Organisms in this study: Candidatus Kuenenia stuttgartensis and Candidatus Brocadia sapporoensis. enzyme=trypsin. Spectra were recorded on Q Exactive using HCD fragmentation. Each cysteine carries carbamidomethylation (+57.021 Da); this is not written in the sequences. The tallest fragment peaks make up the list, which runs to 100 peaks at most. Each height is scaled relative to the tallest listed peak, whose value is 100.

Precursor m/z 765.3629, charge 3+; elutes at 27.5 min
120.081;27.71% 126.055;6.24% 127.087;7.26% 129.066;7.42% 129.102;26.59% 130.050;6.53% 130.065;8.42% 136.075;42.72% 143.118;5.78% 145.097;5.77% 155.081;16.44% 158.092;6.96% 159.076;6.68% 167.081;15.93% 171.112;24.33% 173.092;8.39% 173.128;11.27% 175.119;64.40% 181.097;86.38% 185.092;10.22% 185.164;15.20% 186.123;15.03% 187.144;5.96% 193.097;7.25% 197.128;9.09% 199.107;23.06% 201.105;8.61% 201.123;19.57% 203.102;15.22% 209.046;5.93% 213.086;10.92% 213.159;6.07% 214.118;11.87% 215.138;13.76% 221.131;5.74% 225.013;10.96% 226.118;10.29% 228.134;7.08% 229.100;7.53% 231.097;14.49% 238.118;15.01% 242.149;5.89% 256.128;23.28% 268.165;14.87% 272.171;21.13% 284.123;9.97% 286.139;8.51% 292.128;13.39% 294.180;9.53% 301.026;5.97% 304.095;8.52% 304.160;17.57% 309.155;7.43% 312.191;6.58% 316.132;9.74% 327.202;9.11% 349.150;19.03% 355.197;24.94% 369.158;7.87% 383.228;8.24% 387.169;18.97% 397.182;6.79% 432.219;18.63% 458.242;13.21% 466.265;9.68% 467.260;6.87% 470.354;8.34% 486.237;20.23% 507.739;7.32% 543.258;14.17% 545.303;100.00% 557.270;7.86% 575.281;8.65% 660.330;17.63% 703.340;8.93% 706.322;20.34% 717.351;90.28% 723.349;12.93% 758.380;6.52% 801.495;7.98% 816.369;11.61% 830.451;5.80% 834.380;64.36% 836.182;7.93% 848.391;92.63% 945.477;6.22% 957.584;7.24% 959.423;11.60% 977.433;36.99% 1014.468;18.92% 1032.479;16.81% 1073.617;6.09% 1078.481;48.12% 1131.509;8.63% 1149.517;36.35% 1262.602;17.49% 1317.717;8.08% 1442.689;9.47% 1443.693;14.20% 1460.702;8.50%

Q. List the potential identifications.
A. MPSAVGYQPTLATEMGDLQER - 99%

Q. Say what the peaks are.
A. y(4) = 545.30; y(7) = 848.39; y(6) = 717.35; internal PT-H2O = 181.10; y(1) = 175.12; b(8) = 834.38; y(9) = 1078.48; Imm-Y = 136.08; y(8) = 977.43; y(10) = 1149.52; internal PSAV = 355.20; internal AV = 171.11; internal PSA = 256.13; internal PT = 199.11; b(7) = 706.32; b(5) = 486.24; internal GYQ = 349.15; b(4) = 387.17; b(10)-H2O = 1014.47; y(3) = 432.22; y(5) = 660.33; y(2) = 304.16; y(11) = 1262.60; b(10) = 1032.48; internal AT-H2O = 155.08; internal PS-H2O = 167.08; internal TE-CO = 203.10; internal PSA-H2O = 238.12; internal TE = 231.10; y(13)-H2O iso1 = 1443.69; b(6) = 543.26; internal TL = 215.14; internal YQ = 292.13; a(5) = 458.24; b(8)-H2O = 816.37; y(8)-H2O = 959.42; internal TE-H2O = 213.09; internal QP = 226.12; internal PS = 185.09; b(3) = 316.13; internal PTL-H2O = 294.18; y(13)-H2O = 1442.69; internal TL-H2O = 197.13; internal PSAVGY = 575.28; y(10)-H2O = 1131.51; a(2) = 201.11; internal MGD = 304.10; internal GDL = 286.14; y(13) = 1460.70; internal AT = 173.09; internal PTLA = 383.23; b(4)-H2O = 369.16; b(2) = 229.10; internal AVG = 228.13; y(1)-NH3 = 158.09; internal SA = 159.08; internal PTL = 312.19; internal TL-CO = 187.14; internal LQ = 242.15; internal AV-CO = 143.12; internal AT-CO = 145.10

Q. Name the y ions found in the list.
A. y1, y2, y3, y4, y5, y6, y7, y8, y9, y10, y11 and y13.

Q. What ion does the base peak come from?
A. m/z 545.303 is labelled y(4), which refers to the last 4 residues (LQER), charge 1+.